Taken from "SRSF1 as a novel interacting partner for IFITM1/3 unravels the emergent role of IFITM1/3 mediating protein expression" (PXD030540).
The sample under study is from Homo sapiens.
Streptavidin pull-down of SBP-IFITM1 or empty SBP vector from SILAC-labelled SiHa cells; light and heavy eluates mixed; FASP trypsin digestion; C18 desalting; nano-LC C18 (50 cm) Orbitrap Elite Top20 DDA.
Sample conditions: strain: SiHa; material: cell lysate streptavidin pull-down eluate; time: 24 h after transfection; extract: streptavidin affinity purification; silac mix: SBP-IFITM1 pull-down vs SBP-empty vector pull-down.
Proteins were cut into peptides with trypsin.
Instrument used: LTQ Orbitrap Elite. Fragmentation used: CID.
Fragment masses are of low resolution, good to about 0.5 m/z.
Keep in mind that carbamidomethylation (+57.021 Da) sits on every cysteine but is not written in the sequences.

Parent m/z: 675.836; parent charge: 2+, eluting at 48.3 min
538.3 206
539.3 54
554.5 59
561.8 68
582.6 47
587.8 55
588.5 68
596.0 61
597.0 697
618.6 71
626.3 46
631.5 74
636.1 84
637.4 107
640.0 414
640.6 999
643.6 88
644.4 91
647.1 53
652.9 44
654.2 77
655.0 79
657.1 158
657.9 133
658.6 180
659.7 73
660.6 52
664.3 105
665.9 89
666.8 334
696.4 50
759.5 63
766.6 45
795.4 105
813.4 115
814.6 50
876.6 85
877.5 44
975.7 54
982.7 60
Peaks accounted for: y(4) (538.3), y(5) +V (637.4), y(10)²⁺ (597.0), b(8) (813.4), b(7)-H2O (696.4), b(8)-H2O (795.4), precursor-H2O²⁺ (666.8), y(4)+i (539.3)
Candidate peptides:
#1 GTPLDTEVPMER[+6.0201] - 99%
Formula: C50[13C]6H93N15O21S; Theoretical neutral mass: 1349.6592 Da; Explained intensity: 31%; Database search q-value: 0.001; Source protein: Pyruvate carboxylase, mitochondrial (PC, P11498); Protein positions: 819-830